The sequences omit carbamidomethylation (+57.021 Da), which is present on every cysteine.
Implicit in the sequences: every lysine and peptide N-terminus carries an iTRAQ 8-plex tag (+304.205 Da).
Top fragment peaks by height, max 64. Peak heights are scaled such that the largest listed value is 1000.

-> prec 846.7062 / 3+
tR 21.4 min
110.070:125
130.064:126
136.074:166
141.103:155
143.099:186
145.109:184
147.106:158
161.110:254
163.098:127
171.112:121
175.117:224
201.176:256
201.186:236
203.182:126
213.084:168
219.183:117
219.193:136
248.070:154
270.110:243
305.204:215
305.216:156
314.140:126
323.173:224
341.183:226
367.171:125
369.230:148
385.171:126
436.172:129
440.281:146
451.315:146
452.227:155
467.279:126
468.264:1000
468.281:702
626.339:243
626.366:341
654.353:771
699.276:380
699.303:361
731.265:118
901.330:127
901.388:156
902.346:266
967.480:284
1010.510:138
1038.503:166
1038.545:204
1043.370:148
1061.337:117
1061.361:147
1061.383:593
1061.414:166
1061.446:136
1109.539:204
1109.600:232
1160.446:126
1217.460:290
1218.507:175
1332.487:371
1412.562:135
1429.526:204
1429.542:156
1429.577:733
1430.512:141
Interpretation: YWPTN(deam)AAPN(deam)GVCSDSCNYR - 95%
Molecular formula: C101[13C]7H156N29[15N]O37S2
Theoretical neutral mass: 2537.0894 Da
Error: +2.9 ppm
Matched intensity: 37%
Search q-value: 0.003
Source protein: Beta-galactosidase (Ahy_B08g094098, A0A444Y7Y6)
Species: Arachis hypogaea
Precursor neutral mass: 2537.097 Da
What each peak is: y1 (175.12), y3 (452.23), y5 (699.28), y7 (901.33), y8 (1061.38), y9 (1160.45), y10 (1217.46), y11 (1332.49), y12 (1429.54), b1 (468.28), b2 (654.35), b5 (967.48), b6 (1038.50), b7 (1109.54), y8-H2O (1043.37), a1 (440.28), a2 (626.37), internal PTN(deam)A (385.17), imm(Y) (136.07)

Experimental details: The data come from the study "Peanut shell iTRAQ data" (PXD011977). The sample was sourced from Arachis hypogaea. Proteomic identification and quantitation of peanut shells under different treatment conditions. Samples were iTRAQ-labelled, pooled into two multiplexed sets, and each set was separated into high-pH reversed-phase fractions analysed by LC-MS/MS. Experimental condition: run type: fraction series; material: shell; extract: high-pH reversed-phase peptide fraction; itraq channels: mixed treatment conditions. The proteins had been digested by trypsin. Spectra were acquired on TripleTOF 5600.